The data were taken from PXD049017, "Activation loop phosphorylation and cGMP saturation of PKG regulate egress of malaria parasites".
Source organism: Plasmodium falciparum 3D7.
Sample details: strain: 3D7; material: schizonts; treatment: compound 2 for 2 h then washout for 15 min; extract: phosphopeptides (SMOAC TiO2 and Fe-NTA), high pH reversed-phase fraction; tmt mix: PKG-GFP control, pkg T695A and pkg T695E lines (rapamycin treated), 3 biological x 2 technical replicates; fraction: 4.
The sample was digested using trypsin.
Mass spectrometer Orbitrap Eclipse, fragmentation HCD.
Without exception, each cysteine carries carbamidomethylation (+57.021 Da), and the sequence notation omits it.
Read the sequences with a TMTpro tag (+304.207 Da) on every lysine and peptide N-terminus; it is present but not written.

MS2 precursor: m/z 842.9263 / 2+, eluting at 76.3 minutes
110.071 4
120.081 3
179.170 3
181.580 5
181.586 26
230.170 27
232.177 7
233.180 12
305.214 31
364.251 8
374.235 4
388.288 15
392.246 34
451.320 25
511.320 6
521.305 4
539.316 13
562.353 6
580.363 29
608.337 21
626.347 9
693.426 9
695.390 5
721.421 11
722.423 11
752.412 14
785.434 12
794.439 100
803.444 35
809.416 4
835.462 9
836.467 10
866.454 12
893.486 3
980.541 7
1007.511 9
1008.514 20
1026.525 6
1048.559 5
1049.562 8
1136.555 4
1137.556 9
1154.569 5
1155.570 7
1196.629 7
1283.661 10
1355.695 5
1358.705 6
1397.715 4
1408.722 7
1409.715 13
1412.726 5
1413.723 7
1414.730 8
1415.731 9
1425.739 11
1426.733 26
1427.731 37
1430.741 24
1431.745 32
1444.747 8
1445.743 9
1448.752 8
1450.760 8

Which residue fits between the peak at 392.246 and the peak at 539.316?
gap=147.070; residue=phenylalanine (F); residue mass=147.068

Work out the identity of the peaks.
120.081 → imm. F
305.214 → whole tag
364.251 → a1+
392.246 → b1+
451.320 → y1+
511.320 → a2+
521.305 → b2-H2O+
539.316 → b2+
562.353 → y2-H2O+
580.363 → y2+
608.337 → b3-H3PO4+
695.390 → y3+
721.421 → b4-H3PO4+
752.412 → y4+
835.462 → b5-H3PO4+
866.454 → y5+
1007.511 → b7-H3PO4+
1048.559 → y7-H3PO4+
1136.555 → b8-H3PO4+

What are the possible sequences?
SFS[+79.9663]INGDEK
Confidence: 99%
Close rivals: none close

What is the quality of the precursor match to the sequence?
Calculation gives m/z 842.9256, hence an error of +0.9 ppm.

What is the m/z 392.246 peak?
m/z 392.246 is assigned as b1+, that is, the first residue (S), charge 1+.

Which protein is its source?
Rhomboid-like protease (PF3D7_0506900, Q8I433), residues 92 to 100.

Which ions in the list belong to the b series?
b1 and b2.